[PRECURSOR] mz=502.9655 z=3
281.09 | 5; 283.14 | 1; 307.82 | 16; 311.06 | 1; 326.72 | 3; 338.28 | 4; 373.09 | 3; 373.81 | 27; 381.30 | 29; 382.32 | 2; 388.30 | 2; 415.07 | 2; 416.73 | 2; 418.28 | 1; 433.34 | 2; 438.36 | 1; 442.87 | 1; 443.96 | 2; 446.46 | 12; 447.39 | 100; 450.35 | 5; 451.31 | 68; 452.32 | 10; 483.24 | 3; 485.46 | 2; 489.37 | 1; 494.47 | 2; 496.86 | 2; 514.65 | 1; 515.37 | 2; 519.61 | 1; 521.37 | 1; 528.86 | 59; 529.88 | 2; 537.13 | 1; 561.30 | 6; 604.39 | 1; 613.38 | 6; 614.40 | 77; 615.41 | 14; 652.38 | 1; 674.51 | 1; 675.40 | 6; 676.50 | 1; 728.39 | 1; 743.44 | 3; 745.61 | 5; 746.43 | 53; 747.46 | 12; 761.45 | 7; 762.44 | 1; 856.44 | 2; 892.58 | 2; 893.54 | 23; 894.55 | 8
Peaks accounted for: 451.31: y1, 614.40: y2, 307.82: y2 2+, 761.45: y3, 381.30: y3 2+, 416.73: y4 2+, 675.40: b4, 338.28: b4 2+, 746.43: b5, 373.81: b5 2+, 893.54: b6, 447.39: b6 2+, 528.86: b7 2+, 433.34: y1-H2O, 743.44: y3-H2O, 615.41: y2 isotope, 676.50: b4 isotope, 747.46: b5 isotope, 762.44: y3 isotope, 894.55: b6 isotope
Putative peptide: [+304.2071]-ALDAAFYK[+304.2071]
Assignment confidence: firm, 99%
Modifications: a TMTpro tag on the N-terminus and a TMTpro tag on K8; Elemental formula: C59[13C]14H113N11[15N]4O18; Calculated mass: 1505.8739 Da; Explained intensity: 85%; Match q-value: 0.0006; Precursor neutral mass: 1505.875 Da; Order not shown by the fragments: A1-A4

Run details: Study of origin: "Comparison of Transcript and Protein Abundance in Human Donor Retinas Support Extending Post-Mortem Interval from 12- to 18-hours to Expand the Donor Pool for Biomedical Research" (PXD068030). Sample species: Homo sapiens. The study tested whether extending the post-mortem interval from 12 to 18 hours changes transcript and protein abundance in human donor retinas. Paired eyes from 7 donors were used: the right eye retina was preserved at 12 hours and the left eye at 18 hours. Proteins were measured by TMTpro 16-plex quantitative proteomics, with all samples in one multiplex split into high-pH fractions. Recorded for this sample: material: retina (macular punch inferior to fovea); mixed in multiplex: post-mortem interval 12 h and 18 h, 7 donors; fraction: high pH fraction 31% acetonitrile. Peptides were produced with trypsin as the protease. Acquisition: CID on Orbitrap Eclipse. Fragment masses are of low resolution, good to about 0.5 m/z.